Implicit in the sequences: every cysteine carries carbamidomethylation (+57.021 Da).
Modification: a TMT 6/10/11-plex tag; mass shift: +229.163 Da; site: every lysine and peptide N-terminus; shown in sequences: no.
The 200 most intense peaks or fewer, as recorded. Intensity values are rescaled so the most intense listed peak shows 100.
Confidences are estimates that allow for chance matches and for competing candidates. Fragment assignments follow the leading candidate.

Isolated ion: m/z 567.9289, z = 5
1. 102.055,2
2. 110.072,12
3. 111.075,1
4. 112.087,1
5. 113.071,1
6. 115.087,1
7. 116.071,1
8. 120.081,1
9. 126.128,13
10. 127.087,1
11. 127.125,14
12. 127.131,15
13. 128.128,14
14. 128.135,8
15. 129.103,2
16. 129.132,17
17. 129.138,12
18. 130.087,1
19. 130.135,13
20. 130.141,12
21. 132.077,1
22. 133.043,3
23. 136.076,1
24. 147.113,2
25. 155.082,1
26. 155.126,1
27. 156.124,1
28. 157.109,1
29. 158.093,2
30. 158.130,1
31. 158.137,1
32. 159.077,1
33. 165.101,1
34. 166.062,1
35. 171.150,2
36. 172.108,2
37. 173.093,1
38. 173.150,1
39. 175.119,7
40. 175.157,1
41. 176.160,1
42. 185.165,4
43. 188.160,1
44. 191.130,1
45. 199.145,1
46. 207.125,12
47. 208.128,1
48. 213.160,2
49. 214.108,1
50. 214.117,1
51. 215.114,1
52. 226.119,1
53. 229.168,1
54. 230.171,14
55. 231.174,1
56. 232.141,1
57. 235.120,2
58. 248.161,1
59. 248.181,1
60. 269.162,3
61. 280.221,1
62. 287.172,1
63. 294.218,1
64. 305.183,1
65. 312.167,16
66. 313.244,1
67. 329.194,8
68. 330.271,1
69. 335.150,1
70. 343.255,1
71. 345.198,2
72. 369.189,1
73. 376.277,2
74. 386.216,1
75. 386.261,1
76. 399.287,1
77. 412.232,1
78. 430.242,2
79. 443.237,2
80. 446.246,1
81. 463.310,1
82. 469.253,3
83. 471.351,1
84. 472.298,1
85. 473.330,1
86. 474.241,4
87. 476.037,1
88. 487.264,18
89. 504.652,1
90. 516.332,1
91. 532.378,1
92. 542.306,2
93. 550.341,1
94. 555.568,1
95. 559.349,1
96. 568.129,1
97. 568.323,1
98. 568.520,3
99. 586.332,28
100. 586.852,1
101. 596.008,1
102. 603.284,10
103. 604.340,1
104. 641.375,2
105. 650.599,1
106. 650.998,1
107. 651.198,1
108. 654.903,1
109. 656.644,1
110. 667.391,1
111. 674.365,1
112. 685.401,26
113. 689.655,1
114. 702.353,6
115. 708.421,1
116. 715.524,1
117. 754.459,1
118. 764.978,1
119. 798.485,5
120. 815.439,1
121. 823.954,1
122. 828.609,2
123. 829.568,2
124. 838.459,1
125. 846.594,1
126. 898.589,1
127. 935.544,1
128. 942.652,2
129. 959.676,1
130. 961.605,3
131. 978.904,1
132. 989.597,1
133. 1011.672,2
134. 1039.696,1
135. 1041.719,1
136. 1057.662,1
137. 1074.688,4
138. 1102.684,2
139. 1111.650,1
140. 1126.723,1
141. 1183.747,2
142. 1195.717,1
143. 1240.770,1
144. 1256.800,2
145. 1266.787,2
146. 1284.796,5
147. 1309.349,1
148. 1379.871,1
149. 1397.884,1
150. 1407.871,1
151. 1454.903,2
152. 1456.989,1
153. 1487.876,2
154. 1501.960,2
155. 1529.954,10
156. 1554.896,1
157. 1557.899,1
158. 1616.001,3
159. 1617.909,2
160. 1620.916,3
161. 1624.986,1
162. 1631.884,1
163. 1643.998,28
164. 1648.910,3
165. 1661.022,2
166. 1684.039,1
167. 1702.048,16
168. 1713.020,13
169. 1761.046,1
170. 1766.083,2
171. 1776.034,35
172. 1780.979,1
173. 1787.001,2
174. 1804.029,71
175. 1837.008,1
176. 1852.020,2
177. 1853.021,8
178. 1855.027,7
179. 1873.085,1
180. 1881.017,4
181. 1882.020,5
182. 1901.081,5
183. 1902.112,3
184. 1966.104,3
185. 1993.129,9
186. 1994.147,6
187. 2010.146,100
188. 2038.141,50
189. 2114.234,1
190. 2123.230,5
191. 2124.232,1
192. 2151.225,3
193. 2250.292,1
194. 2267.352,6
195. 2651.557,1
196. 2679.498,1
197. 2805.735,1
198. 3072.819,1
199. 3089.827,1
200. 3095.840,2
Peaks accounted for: imm. E at 102.055, imm. H at 110.072, imm. H M+1 at 111.075, imm. R-NH3 at 112.087, reporter ion at 126.128, internal-PG-CO at 127.087, reporter ion at 127.125, reporter ion at 127.131, reporter ion at 128.128, reporter ion at 128.135, reporter ion at 129.132, reporter ion at 129.138, reporter ion at 130.135, reporter ion at 130.141, imm. C(cam) at 133.043, internal-PG at 155.082, y1-H2O+ at 157.109, y1-NH3+ at 158.093, internal-GT at 159.077, y3++ at 165.101, internal-VV-CO at 171.150, y1+ at 175.119, internal-VL-CO at 185.165, internal-VV at 199.145, internal-PH-CO at 207.125, internal-PH-CO M+1 at 208.128, internal-VL at 213.160, y2-NH3+ at 215.114, intact tag at 230.171, intact tag M+1 at 231.174, y2+ at 232.141, internal-PH at 235.120, y3-NH3+ at 312.167, y3+ at 329.194, b1+ at 345.198, y4-H2O+ at 412.232, y4+ at 430.242, a2+ at 446.246, y5-H2O+ at 469.253, internal-LK at 471.351, b2+ at 474.241, y5+ at 487.264, y6+ at 586.332, b6++ at 586.852, b3+ at 603.284, y7-H2O+ at 667.391, y7+ at 685.401, b4+ at 702.353, internal-KK at 715.524, y8+ at 798.485, b5+ at 815.439, y13-NH3++ at 823.954, internal-LKK at 828.609, internal-KKN at 829.568, y9+ at 935.544, internal-LKKN at 942.652, internal-KKNC at 989.597, a7+ at 1501.960, b7+ at 1529.954, a8+ at 1616.001, b8+ at 1643.998, a9+ at 1776.034, b9-NH3+ at 1787.001, b9+ at 1804.029, a10+ at 1873.085, b10+ at 1901.081, a11+ at 2010.146, b11+ at 2038.141, a12+ at 2123.230, a12+ M+1 at 2124.232, b12+ at 2151.225, b13+ at 2250.292
Sequence: DEEVLKKNCPHIVVGTPGR, 0.99
Formula: C116[13C]12H214N31[15N]3O35S
Calculated monoisotopic mass: 2834.6045 Da
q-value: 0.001
Precursor neutral mass: 2834.608 Da
Residues the ladder does not order: none

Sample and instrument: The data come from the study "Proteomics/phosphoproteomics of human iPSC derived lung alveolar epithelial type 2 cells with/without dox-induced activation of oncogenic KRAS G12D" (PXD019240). The biological material was derived from Homo sapiens. Proteolysis: trypsin. Acquisition was done on Q Exactive HF-X. Fragments with a clear isotope pattern were recalculated as singly charged ions.